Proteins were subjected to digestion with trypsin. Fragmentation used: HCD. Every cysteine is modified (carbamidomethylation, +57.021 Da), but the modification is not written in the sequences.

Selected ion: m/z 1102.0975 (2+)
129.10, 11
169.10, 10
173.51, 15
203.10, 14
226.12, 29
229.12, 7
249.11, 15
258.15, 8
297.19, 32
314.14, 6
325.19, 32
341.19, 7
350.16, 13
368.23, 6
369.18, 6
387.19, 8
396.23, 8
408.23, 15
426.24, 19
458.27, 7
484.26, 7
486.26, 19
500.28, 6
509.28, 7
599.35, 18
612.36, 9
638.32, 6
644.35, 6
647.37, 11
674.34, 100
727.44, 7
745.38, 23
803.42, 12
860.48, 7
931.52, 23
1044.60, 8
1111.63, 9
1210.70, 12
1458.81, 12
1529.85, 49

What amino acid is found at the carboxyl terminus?
That is glutamate (E).

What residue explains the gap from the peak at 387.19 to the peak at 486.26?
Here the gap is 99.07, a match for valine (V) with its residue mass of 99.07.

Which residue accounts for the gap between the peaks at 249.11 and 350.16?
Gap of 101.05 observed, consistent with residue mass 101.05 for threonine (T).

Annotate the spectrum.
- int. AP, 169.10
- int. TT, 203.10
- int. PAG, 226.12
- b2, 229.12
- y2, 249.11
- int. TGV, 258.15
- int. PAGV, 325.19
- y3, 350.16
- b4-H2O, 369.18
- b4, 387.19
- int. PAGVT, 426.24
- a5, 458.27
- int. PGMVV, 484.26
- b5, 486.26
- b6, 599.35
- b13-H2O 2+, 647.37
- y7, 674.34
- b7, 727.44
- y8, 745.38
- b11, 1111.63
- b12, 1210.70
- b14, 1458.81
- b15, 1529.85

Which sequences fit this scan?
VETGVIKPGMVVTFAPAGVTTE [99%]